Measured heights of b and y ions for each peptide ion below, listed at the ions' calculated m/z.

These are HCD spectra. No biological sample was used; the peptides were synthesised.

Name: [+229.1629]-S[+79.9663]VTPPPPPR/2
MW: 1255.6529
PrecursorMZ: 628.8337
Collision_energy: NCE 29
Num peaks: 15
175.119 11 y1
272.172 2 y2
330.695 2 y6++
369.224 8 y3
397.169 20 b1
466.277 9 y4
496.237 2 b2
563.330 9 y5
597.285 19 b3
660.383 100 y6
694.337 1 b4
761.430 17 y7
791.390 1 b5
860.499 14 y8
888.443 1 b6

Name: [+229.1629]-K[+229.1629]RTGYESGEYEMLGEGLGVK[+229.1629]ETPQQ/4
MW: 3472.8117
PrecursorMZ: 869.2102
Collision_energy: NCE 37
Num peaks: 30
147.076 15 y1
275.135 8 y2
372.188 63 y3
473.235 6 y4
489.605 3 b9+++
543.959 4 b10+++
586.974 23 b11+++
587.428 4 b1
597.356 6 b6++
630.654 4 b12+++
669.383 4 b8++
733.904 33 b9++
792.943 2 y13++
815.435 20 b10++
879.957 100 b11++
922.985 3 y15++
945.477 46 b12++
958.188 9 b20+++
959.536 15 y6
1001.202 10 b21+++
1002.019 7 b13++
1030.530 9 b14++
1034.884 3 b22+++
1058.604 3 y7
1095.051 9 b15++
1115.626 13 y8
1123.562 13 b16++
1208.615 6 b18++
1258.149 3 b19++
1285.731 2 y10

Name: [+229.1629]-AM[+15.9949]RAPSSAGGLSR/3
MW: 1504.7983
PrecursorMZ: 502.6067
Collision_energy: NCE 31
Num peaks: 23
175.119 100 y1
301.207 8 b1
302.676 46 b3++
338.194 27 b4++
375.235 6 y3
416.220 33 y9++
430.237 7 b6++
432.257 8 y4
448.243 10 b2
451.738 9 y10++
473.753 8 b7++
489.278 66 y5
509.271 6 b8++
529.789 29 y11++
537.782 13 b9++
560.315 47 y6
566.293 49 b10++
622.835 65 b11++
647.347 56 y7
666.351 58 b12++
734.379 41 y8
831.432 96 y9
902.469 35 y10

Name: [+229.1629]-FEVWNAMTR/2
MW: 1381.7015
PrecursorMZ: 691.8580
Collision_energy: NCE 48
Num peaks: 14
175.119 80 y1
276.167 14 y2
377.239 39 b1
407.207 8 y3
506.281 100 b2
592.287 6 y5
605.350 59 b3
778.366 4 y6
791.429 18 b4
877.435 9 y7
905.472 14 b5
976.509 3 b6
1006.477 3 y8
1208.597 2 b8

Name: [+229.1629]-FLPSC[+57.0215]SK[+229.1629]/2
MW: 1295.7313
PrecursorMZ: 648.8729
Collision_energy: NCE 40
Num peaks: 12
376.276 12 y1
377.239 100 b1
404.215 4 y5++
460.757 1 y6++
463.308 12 y2
490.323 39 b2
623.338 9 y3
674.407 2 b4
710.370 10 y4
807.423 51 y5
834.438 1 b5
920.507 8 y6

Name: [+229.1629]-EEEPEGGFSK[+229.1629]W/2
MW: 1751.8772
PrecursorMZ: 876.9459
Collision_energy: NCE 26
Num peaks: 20
359.213 20 b1
488.255 34 b2
562.355 9 y2
568.801 3 y8++
617.298 91 b3
649.387 13 y3
714.351 3 b4
774.901 71 b10++
796.456 6 y4
843.393 32 b5
853.477 11 y5
900.415 9 b6
910.498 39 y6
957.436 7 b7
1039.541 4 y7
1104.505 9 b8
1136.594 100 y8
1191.537 7 b9
1265.636 23 y9
1394.679 20 y10

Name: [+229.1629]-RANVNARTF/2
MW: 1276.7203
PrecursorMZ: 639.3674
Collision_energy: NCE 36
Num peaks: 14
166.086 27 y1
267.134 39 y2
386.271 31 b1
392.735 12 b5++
494.272 31 y4
506.304 100 b7++
556.828 23 b8++
608.315 24 y5
670.420 15 b4
707.383 20 y6
784.463 30 b5
821.426 28 y7
855.500 35 b6
892.464 90 y8

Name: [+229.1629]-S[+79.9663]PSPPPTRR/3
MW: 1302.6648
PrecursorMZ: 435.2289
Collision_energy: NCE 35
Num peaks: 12
175.119 57 y1
265.164 9 y4++
313.690 45 y5++
362.217 100 y6++
397.169 39 b1
405.733 6 y7++
432.268 6 y3
454.259 52 y8++
529.320 45 y4
581.253 11 b3
626.373 32 y5
723.426 5 y6

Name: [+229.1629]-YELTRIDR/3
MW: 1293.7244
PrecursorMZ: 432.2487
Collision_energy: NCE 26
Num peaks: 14
175.119 44 y1
280.169 2 y4++
290.146 7 y2
330.693 3 y5++
387.235 43 y6++
393.234 11 b1
403.230 19 y3
446.758 14 b5++
451.756 4 y7++
503.300 3 b6++
522.276 65 b2
560.814 100 b7++
635.360 27 b3
736.408 3 b4

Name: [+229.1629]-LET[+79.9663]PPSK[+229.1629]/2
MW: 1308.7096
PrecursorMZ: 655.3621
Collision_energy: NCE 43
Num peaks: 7
329.210 3 y4++
343.254 40 b1
376.276 26 y1
463.308 10 y2
472.297 38 b2
560.361 52 y3
657.413 100 y4

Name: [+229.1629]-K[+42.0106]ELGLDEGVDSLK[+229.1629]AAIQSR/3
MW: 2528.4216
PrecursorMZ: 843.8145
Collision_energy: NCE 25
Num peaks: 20
175.119 7 y1
390.210 6 y3
400.276 16 b1
529.318 12 b2
601.875 100 y9++
642.402 4 b3
645.368 5 y6
659.388 5 y10++
737.433 24 y12++
801.954 72 y13++
927.535 27 b6
943.038 11 b13++
944.521 11 y16++
1001.063 15 y17++
1014.075 8 b15++
1056.578 8 b7
1065.584 15 y18++
1070.617 6 b16++
1178.162 9 b18++
1327.694 19 b10

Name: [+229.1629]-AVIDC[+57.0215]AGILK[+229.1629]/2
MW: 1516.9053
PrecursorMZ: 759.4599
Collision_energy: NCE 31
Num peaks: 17
301.207 10 b1
376.276 15 y1
400.276 59 b2
489.360 7 y2
513.360 100 b3
628.387 21 b4
659.465 8 y4
730.502 2 y5
788.417 2 b5
859.455 4 b6
890.533 19 y6
916.476 2 b7
1005.560 6 y7
1029.560 6 b8
1118.644 10 y8
1142.644 7 b9
1217.713 8 y9